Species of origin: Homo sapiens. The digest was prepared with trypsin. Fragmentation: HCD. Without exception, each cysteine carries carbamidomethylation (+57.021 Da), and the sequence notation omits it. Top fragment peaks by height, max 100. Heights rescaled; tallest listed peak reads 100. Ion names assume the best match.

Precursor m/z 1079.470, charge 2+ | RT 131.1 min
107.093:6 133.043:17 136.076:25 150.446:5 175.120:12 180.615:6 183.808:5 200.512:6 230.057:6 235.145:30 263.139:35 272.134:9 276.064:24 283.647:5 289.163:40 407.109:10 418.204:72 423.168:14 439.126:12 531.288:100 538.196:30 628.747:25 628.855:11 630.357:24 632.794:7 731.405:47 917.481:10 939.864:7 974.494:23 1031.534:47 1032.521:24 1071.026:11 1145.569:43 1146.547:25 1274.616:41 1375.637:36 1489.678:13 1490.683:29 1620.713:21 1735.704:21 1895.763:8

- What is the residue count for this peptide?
  A total of 18 residues.

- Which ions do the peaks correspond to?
  * 133.043 = Imm-C(cam)
* 136.076 = Imm-Y
* 175.120 = y_1
* 235.145 = a_2
* 263.139 = b_2
* 272.134 = y_2-NH3
* 276.064 = internal CD
* 289.163 = y_2
* 418.204 = y_3
* 423.168 = b_3
* 439.126 = internal YCD
* 531.288 = y_4
* 538.196 = b_4
* 630.357 = y_5
* 731.405 = y_6
* 917.481 = y_7
* 974.494 = y_8
* 1031.534 = y_9
* 1145.569 = y_10
* 1274.616 = y_11
* 1375.637 = y_12
* 1489.678 = y_13
* 1620.713 = y_14

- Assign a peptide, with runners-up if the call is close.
  VYCDMNTENGGWTVIQ(+0.98)NR [98%]